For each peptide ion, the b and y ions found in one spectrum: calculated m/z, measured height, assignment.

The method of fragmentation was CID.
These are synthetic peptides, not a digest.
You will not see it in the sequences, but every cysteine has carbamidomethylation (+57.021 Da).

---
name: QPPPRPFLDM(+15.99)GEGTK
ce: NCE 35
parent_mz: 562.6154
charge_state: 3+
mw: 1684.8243
mass_to_charge: [226.119, 246.127, 248.160, 305.182, 319.644, 323.171, 337.193, 377.158, 420.224, 433.700, 434.225, 467.269, 491.246, 507.234, 524.782, 555.760, 576.325, 598.300, 633.811, 638.281, 673.378, 682.337, 691.332, 719.843, 730.864, 753.308, 770.367, 779.390, 820.446, 866.392, 933.531, 1013.461, 1048.557, 1110.514]
RelativeIntensity: [9, 9, 7, 30, 20, 9, 5, 51, 5, 40, 22, 13, 70, 18, 26, 85, 5, 9, 66, 74, 14, 239, 5, 26, 1000, 102, 15, 19, 3, 31, 1, 2, 1, 11]
assignment: ["b2", "y5^2+", "y2", "y3", "y6^2+", "b3", "b6^2+", "y7^2+", "b4", "y8^2+", "y4", "b8^2+", "y5", "y9^2+", "b9^2+", "y10^2+", "b5", "b10^2+", "y11^2+", "y6", "b6", "y12^2+", "b12^2+", "b13^2+", "y13^2+", "y7", "b14^2+", "y14^2+", "b7", "y8", "b8", "y9", "b9", "y10"]

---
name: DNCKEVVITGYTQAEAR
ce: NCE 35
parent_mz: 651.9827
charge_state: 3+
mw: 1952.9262
mass_to_charge: [188.103, 223.622, 230.077, 246.156, 287.651, 324.126, 338.175, 375.199, 390.108, 419.706, 423.195, 446.236, 448.217, 479.737, 498.741, 518.203, 530.261, 555.283, 558.771, 574.294, 640.303, 647.245, 654.351, 675.342, 690.827, 718.873, 746.314, 754.856, 782.920, 790.375, 838.405, 845.382, 854.896, 862.935, 890.415, 895.427, 919.957, 958.466, 996.474, 1059.514, 1109.559, 1116.535, 1208.627, 1279.599, 1307.695, 1380.646, 1436.738]
RelativeIntensity: [2, 5, 32, 161, 8, 17, 40, 163, 22, 90, 95, 244, 43, 350, 253, 69, 510, 215, 154, 285, 1000, 11, 5, 340, 280, 60, 178, 173, 92, 457, 357, 342, 591, 130, 341, 443, 35, 214, 169, 97, 23, 57, 5, 4, 3, 2, 2]
assignment: ["y3^2+", "y4^2+", "b2", "y2", "y5^2+", "b5^2+", "y6^2+", "y3", "b3", "y7^2+", "b7^2+", "y4", "y8^2+", "b8^2+", "y9^2+", "b4", "b9^2+", "y10^2+", "b10^2+", "y5", "b11^2+", "b5", "y12^2+", "y6", "b12^2+", "y13^2+", "b6", "b13^2+", "y14^2+", "b14^2+", "y7", "b7", "b15^2+", "y15^2+", "b16^2+", "y8", "y16^2+", "b8", "y9", "b9", "y10", "b10", "y11", "b11", "y12", "b12", "y13"]

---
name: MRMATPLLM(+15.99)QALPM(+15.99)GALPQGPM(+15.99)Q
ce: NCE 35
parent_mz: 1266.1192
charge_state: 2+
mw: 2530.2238
mass_to_charge: [391.165, 419.189, 448.186, 490.226, 576.245, 591.274, 673.297, 688.327, 786.381, 801.411, 809.403, 857.419, 873.432, 914.440, 914.495, 929.974, 978.501, 1042.530, 1061.475, 1061.530, 1071.041, 1119.567, 1158.528, 1189.589, 1193.085, 1271.612, 1342.649, 1373.710, 1470.708, 1470.763, 1617.743, 1617.798, 1674.820, 1730.827, 1745.857, 1843.911, 1858.941, 1940.964, 1955.994]
RelativeIntensity: [22, 2, 57, 12, 7, 50, 713, 5, 103, 14, 10, 41, 21, 88, 88, 3, 11, 32, 100, 100, 47, 36, 1000, 124, 211, 13, 46, 932, 68, 68, 71, 71, 23, 24, 105, 18, 723, 36, 3]
assignment: ["y3", "b3", "y4", "b4", "y5", "b5", "y6", "b6", "y7", "b7", "b14^2+", "y8", "b16^2+", "y9", "b8", "b17^2+", "b18^2+", "b19^2+", "y10", "b9", "b20^2+", "b21^2+", "y11", "b10", "b22^2+", "y12", "y13", "b12", "y14", "b13", "y15", "b14", "b15", "y16", "b16", "y17", "b17", "y18", "b18"]

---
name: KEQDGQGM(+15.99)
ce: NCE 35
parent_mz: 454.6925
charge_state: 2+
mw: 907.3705
mass_to_charge: [166.053, 223.075, 251.119, 258.145, 351.133, 372.170, 386.203, 408.155, 501.230, 523.182, 558.252, 651.240, 686.310, 743.332, 780.283]
RelativeIntensity: [238, 743, 90, 25, 277, 174, 532, 306, 252, 422, 75, 313, 1000, 408, 22]
assignment: ["y1", "y2", "b4^2+", "b2", "y3", "b7^2+", "b3", "y4", "b4", "y5", "b5", "y6", "b6", "b7", "y7"]

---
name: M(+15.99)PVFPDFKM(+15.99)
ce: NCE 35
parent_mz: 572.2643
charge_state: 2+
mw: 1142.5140
mass_to_charge: [166.053, 245.095, 294.148, 327.152, 344.164, 400.686, 441.217, 450.220, 489.741, 491.232, 498.747, 556.244, 588.285, 653.296, 703.312, 800.365, 850.380, 899.433, 978.475, 996.486]
RelativeIntensity: [61, 214, 49, 59, 443, 25, 807, 23, 54, 487, 89, 67, 9, 1000, 541, 670, 149, 219, 201, 49]
assignment: ["y1", "b2", "y2", "y5^2+", "b3", "y6^2+", "y3", "y7^2+", "b8^2+", "b4", "y8^2+", "y4", "b5", "y5", "b6", "y6", "b7", "y7", "b8", "y8"]

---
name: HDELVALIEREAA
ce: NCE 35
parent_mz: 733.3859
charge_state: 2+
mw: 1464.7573
mass_to_charge: [253.093, 290.135, 333.166, 382.136, 401.227, 436.745, 446.236, 446.250, 486.280, 495.220, 510.772, 575.278, 588.822, 594.288, 607.343, 653.344, 665.325, 688.362, 688.862, 778.409, 801.446, 872.484, 891.493, 971.552, 1020.536, 1084.636, 1176.637, 1213.679, 1305.680, 1328.706]
RelativeIntensity: [152, 22, 5, 93, 5, 5, 99, 99, 18, 174, 10, 199, 109, 293, 14, 297, 205, 1000, 1000, 184, 293, 654, 153, 387, 92, 155, 19, 253, 15, 141]
assignment: ["b2", "y3", "b6^2+", "b3", "y7^2+", "y8^2+", "y4", "b8^2+", "y9^2+", "b4", "b9^2+", "y5", "b10^2+", "b5", "y11^2+", "b11^2+", "b6", "y6", "b12^2+", "b7", "y7", "y8", "b8", "y9", "b9", "y10", "b10", "y11", "b11", "y12"]

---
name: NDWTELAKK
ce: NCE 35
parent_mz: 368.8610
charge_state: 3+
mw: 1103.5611
mass_to_charge: [138.108, 147.113, 173.626, 230.077, 230.168, 275.208, 294.689, 345.213, 346.245, 416.156, 438.253, 459.329, 479.735, 495.766, 517.204, 588.372, 646.247, 689.419, 759.331, 830.368, 958.463]
RelativeIntensity: [1, 22, 12, 200, 200, 13, 41, 355, 185, 44, 1000, 31, 31, 260, 9, 9, 9, 13, 1, 2, 1]
assignment: ["y2^2+", "y1", "y3^2+", "b2", "y4^2+", "y2", "y5^2+", "y6^2+", "y3", "b3", "y7^2+", "y4", "b8^2+", "y8^2+", "b4", "y5", "b5", "y6", "b6", "b7", "b8"]

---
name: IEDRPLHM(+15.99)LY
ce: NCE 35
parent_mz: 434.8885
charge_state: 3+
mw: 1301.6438
mass_to_charge: [182.081, 243.134, 257.635, 290.133, 295.165, 306.161, 358.161, 395.202, 431.233, 442.201, 473.252, 504.750, 514.262, 530.766, 561.292, 579.260, 595.287, 611.315, 692.344, 724.399, 789.396, 861.458, 945.497, 1008.493]
RelativeIntensity: [258, 158, 9, 3, 50, 7, 16, 43, 1, 32, 123, 435, 41, 908, 741, 15, 1000, 9, 1, 11, 19, 5, 1, 1]
assignment: ["y1", "b2", "b4^2+", "y4^2+", "y2", "b5^2+", "b3", "y6^2+", "b7^2+", "y3", "y7^2+", "b8^2+", "b4", "y8^2+", "b9^2+", "y4", "y9^2+", "b5", "y5", "b6", "y6", "b7", "y7", "b8"]

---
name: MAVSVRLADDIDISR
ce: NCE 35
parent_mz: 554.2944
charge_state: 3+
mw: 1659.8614
mass_to_charge: [175.119, 188.121, 203.085, 245.635, 262.151, 302.153, 302.177, 322.681, 359.690, 375.235, 379.223, 389.185, 414.742, 417.204, 452.722, 472.255, 488.254, 490.262, 509.264, 529.769, 586.311, 587.315, 603.346, 636.849, 643.824, 644.355, 680.365, 700.366, 718.373, 729.899, 757.439, 765.418, 828.476, 833.400, 904.437, 943.503, 1017.521, 1058.530, 1171.614, 1173.622, 1286.641]
RelativeIntensity: [35, 1, 62, 2, 6, 44, 44, 7, 2, 29, 10, 11, 24, 7, 4, 36, 11, 88, 10, 36, 35, 28, 36, 80, 18, 24, 275, 6, 31, 1000, 15, 362, 8, 40, 5, 3, 3, 14, 1, 1, 1]
assignment: ["y1", "y3^2+", "b2", "y4^2+", "y2", "b3", "y5^2+", "b6^2+", "y6^2+", "y3", "b7^2+", "b4", "b8^2+", "y7^2+", "y8^2+", "b9^2+", "b5", "y4", "y9^2+", "b10^2+", "b11^2+", "y10^2+", "y5", "y11^2+", "b12^2+", "b6", "y12^2+", "b13^2+", "y6", "y13^2+", "b7", "y14^2+", "b8", "y7", "y8", "b9", "y9", "b10", "b11", "y10", "b12"]

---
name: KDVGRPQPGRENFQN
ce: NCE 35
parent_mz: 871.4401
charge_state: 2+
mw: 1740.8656
mass_to_charge: [343.198, 391.219, 400.219, 439.746, 468.257, 522.231, 556.320, 610.828, 651.273, 653.373, 667.850, 671.834, 700.345, 741.384, 749.879, 781.432, 805.413, 807.374, 807.393, 864.396, 935.506, 961.449, 1091.607, 1186.560, 1220.649, 1342.661, 1481.761]
RelativeIntensity: [2, 1, 2, 1, 1, 2, 34, 23, 4, 4, 8, 6, 13, 508, 1000, 20, 81, 67, 67, 24, 6, 17, 6, 65, 2, 1, 1]
assignment: ["b3", "b7^2+", "b4", "b8^2+", "b9^2+", "y4", "b5", "b11^2+", "y5", "b6", "b12^2+", "y11^2+", "y12^2+", "b13^2+", "y13^2+", "b7", "b14^2+", "y6", "y14^2+", "y7", "b9", "y8", "b10", "y10", "b11", "y11", "b13"]

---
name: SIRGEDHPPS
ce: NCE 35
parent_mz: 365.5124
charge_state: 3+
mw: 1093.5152
mass_to_charge: [106.050, 179.116, 201.123, 203.103, 207.627, 219.111, 272.148, 276.624, 300.155, 329.661, 341.146, 357.224, 369.656, 398.191, 414.246, 437.214, 446.717, 447.707, 495.244, 504.249, 543.289, 552.241, 658.315, 681.284, 738.305, 795.374]
RelativeIntensity: [7, 15, 145, 33, 3, 1, 83, 2, 395, 21, 7, 21, 5, 492, 6, 11, 178, 1000, 124, 285, 25, 77, 28, 2, 7, 13]
assignment: ["y1", "b3^2+", "b2", "y2", "b4^2+", "y4^2+", "b5^2+", "y5^2+", "y3", "b6^2+", "y6^2+", "b3", "y7^2+", "b7^2+", "b4", "y4", "b8^2+", "y8^2+", "b9^2+", "y9^2+", "b5", "y5", "b6", "y6", "y7", "b7"]

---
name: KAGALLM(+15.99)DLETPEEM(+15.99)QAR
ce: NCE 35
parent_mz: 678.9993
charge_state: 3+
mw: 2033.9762
mass_to_charge: [200.139, 246.156, 257.161, 261.129, 325.650, 328.198, 351.204, 374.215, 390.171, 408.718, 438.698, 441.282, 465.260, 489.221, 521.250, 529.781, 553.743, 554.366, 580.305, 610.285, 650.293, 667.798, 693.353, 701.401, 741.316, 757.874, 779.335, 797.858, 816.428, 831.392, 876.388, 889.919, 895.421, 918.429, 929.512, 930.940, 953.948, 977.436, 1058.555, 1106.478, 1159.603, 1219.562, 1334.589, 1514.741, 1661.776]
RelativeIntensity: [9, 26, 2, 8, 9, 43, 8, 51, 7, 35, 1000, 60, 57, 625, 112, 93, 36, 84, 579, 25, 113, 245, 33, 45, 17, 81, 121, 46, 122, 214, 854, 8, 70, 28, 106, 206, 17, 240, 265, 72, 424, 3, 4, 2, 1]
assignment: ["b2", "y2", "b3", "y4^2+", "y5^2+", "b4", "b7^2+", "y3", "y6^2+", "b8^2+", "y7^2+", "b5", "b9^2+", "y8^2+", "y4", "b10^2+", "y9^2+", "b6", "b11^2+", "y10^2+", "y5", "y11^2+", "b13^2+", "b7", "y12^2+", "b14^2+", "y6", "y13^2+", "b8", "b15^2+", "y7", "y15^2+", "b16^2+", "y16^2+", "b9", "b17^2+", "y17^2+", "y8", "b10", "y9", "b11", "y10", "y11", "b14", "b15"]

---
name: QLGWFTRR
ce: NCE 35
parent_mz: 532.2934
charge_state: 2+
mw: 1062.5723
mass_to_charge: [175.119, 242.150, 290.172, 299.171, 331.220, 383.211, 411.722, 432.268, 445.238, 468.264, 485.251, 579.336, 632.319, 733.367, 765.415, 822.437, 889.468, 935.521]
RelativeIntensity: [463, 96, 55, 97, 79, 121, 766, 223, 233, 956, 177, 161, 55, 174, 179, 1000, 628, 338]
assignment: ["y1", "b2", "y4^2+", "b3", "y2", "y5^2+", "y6^2+", "y3", "b7^2+", "y7^2+", "b4", "y4", "b5", "b6", "y5", "y6", "b7", "y7"]

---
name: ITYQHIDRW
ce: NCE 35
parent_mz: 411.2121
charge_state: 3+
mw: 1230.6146
mass_to_charge: [181.103, 205.097, 215.139, 295.158, 322.164, 361.198, 363.688, 378.706, 427.717, 436.219, 476.225, 509.249, 514.270, 559.773, 589.309, 643.320, 726.368, 756.404, 854.427, 871.431, 1027.532]
RelativeIntensity: [2, 5, 127, 6, 12, 10, 39, 5, 24, 1, 27, 844, 30, 1000, 20, 8, 26, 1, 3, 1, 1]
assignment: ["y2^2+", "y1", "b2", "y4^2+", "b5^2+", "y2", "y5^2+", "b6^2+", "y6^2+", "b7^2+", "y3", "y7^2+", "b8^2+", "y8^2+", "y4", "b5", "y5", "b6", "y6", "b7", "b8"]